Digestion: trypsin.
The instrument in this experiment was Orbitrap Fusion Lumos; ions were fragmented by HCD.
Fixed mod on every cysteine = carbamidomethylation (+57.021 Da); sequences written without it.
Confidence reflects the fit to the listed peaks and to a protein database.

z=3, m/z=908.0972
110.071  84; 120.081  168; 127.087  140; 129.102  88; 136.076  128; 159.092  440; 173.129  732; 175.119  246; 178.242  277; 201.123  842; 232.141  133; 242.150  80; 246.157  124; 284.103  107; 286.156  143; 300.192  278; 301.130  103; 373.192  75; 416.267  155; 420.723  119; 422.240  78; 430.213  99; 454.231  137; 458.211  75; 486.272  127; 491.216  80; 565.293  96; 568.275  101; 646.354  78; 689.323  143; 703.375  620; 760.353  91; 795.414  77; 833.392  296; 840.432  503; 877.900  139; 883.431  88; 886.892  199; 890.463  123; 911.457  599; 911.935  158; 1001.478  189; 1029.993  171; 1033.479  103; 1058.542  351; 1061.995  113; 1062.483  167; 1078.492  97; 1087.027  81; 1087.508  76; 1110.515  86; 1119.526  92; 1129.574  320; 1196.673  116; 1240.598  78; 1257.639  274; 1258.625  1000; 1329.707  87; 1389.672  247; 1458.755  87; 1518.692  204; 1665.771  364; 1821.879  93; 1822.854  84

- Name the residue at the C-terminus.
  Arginine (R)

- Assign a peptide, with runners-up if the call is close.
  TVVWNGPM[+15.9949]GVFEMEAFAHGTEAVAR (secure)

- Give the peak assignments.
  y1 = 175.119, y2 = 246.157, y4 = 416.267, y6 = 646.354, y7 = 703.375, y8 = 840.432, y8²⁺ = 420.723, y10 = 1058.542, y11 = 1129.574, y11²⁺ = 565.293, y12 = 1258.625, y13 = 1389.672, y14 = 1518.692, y15 = 1665.771, y15²⁺ = 833.392, y17 = 1821.879, y19²⁺ = 1033.479, y20²⁺ = 1061.995, b2 = 201.123, b3 = 300.192, b4 = 486.272, y12-H2O = 1240.598, y19-CH4SO²⁺ = 1001.478, y20-CH4SO²⁺ = 1029.993, y21-NH3²⁺ = 1110.515, a2 = 173.129, int AVA = 242.150, int VW = 286.156, int WN = 301.130, imm. H = 110.071, imm. F = 120.081, imm. W = 159.092

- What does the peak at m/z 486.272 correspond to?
  The annotation at m/z 486.272 is b4, which stands for the first 4 residues (TVVW), charge 1+.